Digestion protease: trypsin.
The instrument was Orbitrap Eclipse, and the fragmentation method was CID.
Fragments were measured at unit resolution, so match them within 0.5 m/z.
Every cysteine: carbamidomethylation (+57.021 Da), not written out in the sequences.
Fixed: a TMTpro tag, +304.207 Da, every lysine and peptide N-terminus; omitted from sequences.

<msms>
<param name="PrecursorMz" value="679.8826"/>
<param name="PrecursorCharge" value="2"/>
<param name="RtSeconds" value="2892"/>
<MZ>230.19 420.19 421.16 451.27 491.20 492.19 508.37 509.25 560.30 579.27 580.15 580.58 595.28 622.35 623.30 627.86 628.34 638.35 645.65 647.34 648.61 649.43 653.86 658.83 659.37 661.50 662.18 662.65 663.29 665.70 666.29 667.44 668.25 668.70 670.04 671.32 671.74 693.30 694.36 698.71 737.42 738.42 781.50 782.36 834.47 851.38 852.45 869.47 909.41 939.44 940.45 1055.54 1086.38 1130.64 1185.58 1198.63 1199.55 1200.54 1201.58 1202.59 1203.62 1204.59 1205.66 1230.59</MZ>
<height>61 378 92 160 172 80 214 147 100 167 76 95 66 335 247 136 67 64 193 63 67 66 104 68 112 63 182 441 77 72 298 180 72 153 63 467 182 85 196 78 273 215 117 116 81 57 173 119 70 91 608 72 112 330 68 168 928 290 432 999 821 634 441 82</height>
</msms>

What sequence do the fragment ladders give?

The 2+ precursor at m/z 679.8826 corresponds to a neutral mass of 1357.751 Da.

y series, reading in from the C-terminus, initial value water plus a proton (19.018):
y1 451.27: +432.25 = K(+304.21)
y2 508.37: +57.10 = G
y3 579.27: +70.90 = A
y4 666.29: +87.02 = S
y5 737.42: +71.13 = A
y7 939.44: +202.02 = a mass that would fit A + M, or D + S, or T + T
The whole peptide (MH+) lies 419.32 above the last y ion, matching D with the terminal +304.21

b ladder, starting at 1.007 for a proton, read from the N-terminus:
b1 420.19: +419.18 = D with the terminal +304.21
b2 491.20: +71.01 = A
b3 622.35: +131.15 = M
b4 693.30: +70.95 = A

The peptide comes out as DAMASAGK, calculated mass 1357.752 Da.

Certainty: very strong
Fragment matches:
420.19,b1
421.16,b1 M+1
451.27,y1
491.20,b2
508.37,y2
579.27,y3
580.15,y3 M+1
622.35,b3
666.29,y4
671.32,precursor-H2O²⁺
693.30,b4
737.42,y5
939.44,y7